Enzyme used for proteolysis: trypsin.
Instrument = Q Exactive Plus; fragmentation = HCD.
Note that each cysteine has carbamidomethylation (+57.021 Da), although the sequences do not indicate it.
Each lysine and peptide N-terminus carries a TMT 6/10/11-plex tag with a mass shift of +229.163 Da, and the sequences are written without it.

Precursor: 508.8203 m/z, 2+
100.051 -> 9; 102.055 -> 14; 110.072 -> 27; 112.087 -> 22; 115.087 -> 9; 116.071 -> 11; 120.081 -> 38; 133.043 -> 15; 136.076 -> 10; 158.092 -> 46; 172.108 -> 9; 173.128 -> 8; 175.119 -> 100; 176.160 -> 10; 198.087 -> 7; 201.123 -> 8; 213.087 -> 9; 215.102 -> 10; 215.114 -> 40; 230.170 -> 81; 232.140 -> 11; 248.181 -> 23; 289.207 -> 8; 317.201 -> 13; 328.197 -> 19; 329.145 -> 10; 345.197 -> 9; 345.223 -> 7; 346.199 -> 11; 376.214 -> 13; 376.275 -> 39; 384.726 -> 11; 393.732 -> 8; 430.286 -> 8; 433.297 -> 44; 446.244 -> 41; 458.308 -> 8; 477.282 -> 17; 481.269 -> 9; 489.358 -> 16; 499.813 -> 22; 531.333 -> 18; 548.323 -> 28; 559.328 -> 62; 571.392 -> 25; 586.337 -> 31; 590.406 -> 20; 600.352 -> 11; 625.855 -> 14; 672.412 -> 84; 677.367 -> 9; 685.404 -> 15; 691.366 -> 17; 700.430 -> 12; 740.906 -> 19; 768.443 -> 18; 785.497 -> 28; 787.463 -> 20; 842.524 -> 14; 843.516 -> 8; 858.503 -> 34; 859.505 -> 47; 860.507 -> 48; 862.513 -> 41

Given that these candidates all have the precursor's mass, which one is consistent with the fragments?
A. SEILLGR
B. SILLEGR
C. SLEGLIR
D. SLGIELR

A: SEILLGR. The number of matched b and y ions is 12 for A, 7 for B, 7 for C and 5 for D.

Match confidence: almost certain, 99%
What each peak is: 102.055 imm(E) | 112.087 imm(R-17) | 158.092 y1-17 | 175.119 y1 | 215.114 y2-17 | 230.170 cleaved tag | 232.140 y2 | 289.207 a1 | 317.201 b1 | 328.197 y3-17 | 345.223 y3 | 446.244 b2 | 458.308 y4 | 499.813 prec-18^2 | 531.333 a3 | 559.328 b3 | 571.392 y5 | 672.412 b4 | 700.430 y6 | 785.497 b5 | 842.524 b6